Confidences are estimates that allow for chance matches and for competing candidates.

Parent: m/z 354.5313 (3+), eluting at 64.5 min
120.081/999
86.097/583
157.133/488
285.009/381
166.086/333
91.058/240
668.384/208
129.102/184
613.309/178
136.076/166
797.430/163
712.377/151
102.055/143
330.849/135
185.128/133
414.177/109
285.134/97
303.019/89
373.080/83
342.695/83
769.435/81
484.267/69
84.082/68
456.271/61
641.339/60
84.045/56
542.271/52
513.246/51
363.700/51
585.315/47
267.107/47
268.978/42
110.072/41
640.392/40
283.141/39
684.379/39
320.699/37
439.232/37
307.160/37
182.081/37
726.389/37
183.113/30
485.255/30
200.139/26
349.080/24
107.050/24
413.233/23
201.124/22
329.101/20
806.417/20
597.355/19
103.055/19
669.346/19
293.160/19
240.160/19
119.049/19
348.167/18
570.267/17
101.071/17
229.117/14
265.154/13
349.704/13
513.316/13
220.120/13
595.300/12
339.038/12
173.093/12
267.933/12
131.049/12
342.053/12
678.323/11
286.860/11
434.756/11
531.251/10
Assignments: 166.086 y1 | 265.154 y2 | 531.251 y4 | 678.323 y5 | 806.417 y6 | 439.232 y7++ | 330.849 y8+++ | 185.128 b2 | 668.384 b6 | 797.430 b7 | 513.246 y4-H2O | 513.316 b5-H2O | 157.133 a2 | 640.392 a6 | 769.435 a7 | 200.139 internal AK | 201.124 internal EV-CO | 229.117 internal EV | 267.107 internal HE | 285.134 internal FH | 414.177 internal FHE | 484.267 internal AKFH | 542.271 internal KFHE | 84.045 immonium E-H2O | 84.082 immonium K-NH3 | 86.097 immonium L/I | 102.055 immonium E | 110.072 immonium H | 120.081 immonium F
Peptide call: ALAKFHEVF 0.99
PTMs: none | Calculated monoisotopic mass: 1060.5706 Da | Precursor error: +1.4 ppm | Cleavages seen: 8 of 8 | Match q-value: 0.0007 | From protein: Nuclear cap-binding protein subunit 1 (NCBP1, Q09161) | Position in protein: 565-573 | Neutral mass: 1060.572 Da

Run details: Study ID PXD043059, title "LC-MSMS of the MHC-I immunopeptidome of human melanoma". Material from Homo sapiens was analysed. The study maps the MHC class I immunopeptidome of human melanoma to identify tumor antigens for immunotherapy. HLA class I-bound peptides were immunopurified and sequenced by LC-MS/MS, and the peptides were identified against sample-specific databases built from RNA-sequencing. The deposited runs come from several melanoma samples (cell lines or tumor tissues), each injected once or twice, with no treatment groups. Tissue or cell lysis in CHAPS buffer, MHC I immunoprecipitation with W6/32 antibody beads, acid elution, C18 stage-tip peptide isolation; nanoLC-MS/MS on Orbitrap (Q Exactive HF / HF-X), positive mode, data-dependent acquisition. Sample details: extract: MHC class I immunoprecipitated peptides. Digestion enzyme: none used.